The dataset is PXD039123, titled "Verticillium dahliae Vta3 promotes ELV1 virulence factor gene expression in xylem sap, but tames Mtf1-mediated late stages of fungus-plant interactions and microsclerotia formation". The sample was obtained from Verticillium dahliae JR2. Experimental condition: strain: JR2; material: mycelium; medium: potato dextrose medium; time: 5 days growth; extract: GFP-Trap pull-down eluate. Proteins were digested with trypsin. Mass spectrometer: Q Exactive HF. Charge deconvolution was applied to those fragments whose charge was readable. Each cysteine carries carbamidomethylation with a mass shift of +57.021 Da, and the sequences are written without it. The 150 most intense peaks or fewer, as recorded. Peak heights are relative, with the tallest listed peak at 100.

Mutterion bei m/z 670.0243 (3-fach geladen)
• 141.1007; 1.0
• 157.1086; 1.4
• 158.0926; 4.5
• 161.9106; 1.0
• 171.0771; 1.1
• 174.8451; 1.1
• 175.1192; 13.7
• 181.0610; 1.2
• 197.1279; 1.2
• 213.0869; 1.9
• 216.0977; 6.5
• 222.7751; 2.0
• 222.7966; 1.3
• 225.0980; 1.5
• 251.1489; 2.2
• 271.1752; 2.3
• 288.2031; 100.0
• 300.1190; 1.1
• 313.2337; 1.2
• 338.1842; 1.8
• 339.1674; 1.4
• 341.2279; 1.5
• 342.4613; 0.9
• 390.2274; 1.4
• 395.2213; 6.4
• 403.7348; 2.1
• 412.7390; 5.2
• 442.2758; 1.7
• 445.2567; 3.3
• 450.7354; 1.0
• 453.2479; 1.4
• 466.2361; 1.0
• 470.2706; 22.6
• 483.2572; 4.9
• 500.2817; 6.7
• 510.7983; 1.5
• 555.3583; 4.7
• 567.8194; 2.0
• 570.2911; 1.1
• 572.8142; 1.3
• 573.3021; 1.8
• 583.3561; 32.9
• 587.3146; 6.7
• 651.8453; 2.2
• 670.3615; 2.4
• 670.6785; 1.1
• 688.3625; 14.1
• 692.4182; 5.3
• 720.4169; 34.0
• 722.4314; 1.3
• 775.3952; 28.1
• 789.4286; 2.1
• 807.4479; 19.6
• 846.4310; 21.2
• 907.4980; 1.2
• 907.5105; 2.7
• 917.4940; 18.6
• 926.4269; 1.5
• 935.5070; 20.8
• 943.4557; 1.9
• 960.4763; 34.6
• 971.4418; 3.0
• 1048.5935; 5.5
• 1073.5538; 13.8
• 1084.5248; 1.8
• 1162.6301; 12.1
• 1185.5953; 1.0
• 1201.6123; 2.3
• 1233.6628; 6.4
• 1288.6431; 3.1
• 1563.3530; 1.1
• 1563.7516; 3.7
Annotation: 175.1192: y1 +R, 288.2031: y2 +L, 500.2817: y4 +PD, 587.3146: y5 +S, 688.3625: y6 +T, 775.3952: y7 +S, 846.4310: y8 +A, 960.4763: y9 +N, 1073.5538: y10 +L, 1201.6123: y11 +Q, 1288.6431: y12 +S, 341.2279: b3 +RAI, 470.2706: b4 +E, 583.3561: b5 +L, 720.4169: b6 +H, 807.4479: b7 +S, 935.5070: b8 +Q, 1048.5935: b9 +L, 1162.6301: b10 +N, 1233.6628: b11 +A, 157.1086: y1-18, 158.0926: y1-17, 271.1752: y2-17, 483.2572: y4-17, 570.2911: y5-17, 943.4557: y9-17, 453.2479: b4-17, 789.4286: b7-18, 395.2213: b7-18^2, 572.8142: b10-18^2, 573.3021: b10-17^2, 651.8453: b12-18^2, 313.2337: a3, 442.2758: a4, 555.3583: a5, 692.4182: a6, 907.5105: a8, 213.0869: int(PD), 216.0977: int(SQ), 225.0980: int(HS), 251.1489: int(LH), 300.1190: int(SPD), 338.1842: int(LHS)
Proposed peptide: RAIELHSQLNASTSPDLR
Chance of being right: 0.99
Next best: none
Modified residues: none
Theoretical neutral mass: 2007.0498 Da
Explained intensity: 87%
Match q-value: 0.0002
Precursor neutral mass: 2007.051 Da